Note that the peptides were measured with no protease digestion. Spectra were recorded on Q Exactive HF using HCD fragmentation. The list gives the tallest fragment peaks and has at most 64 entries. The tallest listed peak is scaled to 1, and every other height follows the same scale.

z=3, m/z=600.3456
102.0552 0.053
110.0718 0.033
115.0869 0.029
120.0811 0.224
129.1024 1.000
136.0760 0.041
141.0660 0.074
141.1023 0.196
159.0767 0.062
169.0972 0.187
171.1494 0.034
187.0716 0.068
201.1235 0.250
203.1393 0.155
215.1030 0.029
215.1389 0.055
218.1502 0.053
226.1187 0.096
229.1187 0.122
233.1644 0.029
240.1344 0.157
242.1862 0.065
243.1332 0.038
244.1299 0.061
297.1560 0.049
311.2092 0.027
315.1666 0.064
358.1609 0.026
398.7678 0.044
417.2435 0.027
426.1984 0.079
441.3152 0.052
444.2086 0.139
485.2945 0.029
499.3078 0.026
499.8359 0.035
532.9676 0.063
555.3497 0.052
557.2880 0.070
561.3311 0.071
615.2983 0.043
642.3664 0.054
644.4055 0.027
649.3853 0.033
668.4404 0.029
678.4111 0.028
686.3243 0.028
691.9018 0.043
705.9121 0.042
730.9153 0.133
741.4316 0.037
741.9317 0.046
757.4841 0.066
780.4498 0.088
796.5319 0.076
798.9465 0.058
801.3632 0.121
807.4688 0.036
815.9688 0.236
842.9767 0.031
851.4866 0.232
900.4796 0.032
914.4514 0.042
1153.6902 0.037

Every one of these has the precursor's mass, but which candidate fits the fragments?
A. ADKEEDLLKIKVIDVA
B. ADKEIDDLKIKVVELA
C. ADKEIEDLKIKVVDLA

ADKEIEDLKIKVVDLA, labeled C.

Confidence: near certain, 99%
Interpreted peaks: 102.0552 immonium E; 159.0767 a2; 187.0716 b2; 203.1393 y2; 297.1560 b3-H2O; 315.1666 b3; 358.1609 internal IED; 426.1984 b4-H2O; 444.2086 b4; 499.8359 y9++; 557.2880 b5; 642.3664 b11++; 644.4055 y6; 678.4111 y12++; 691.9018 b12++; 741.4316 b13++; 741.9317 b13++ isotope; 757.4841 y7; 798.9465 b14++; 801.3632 b7; 914.4514 b8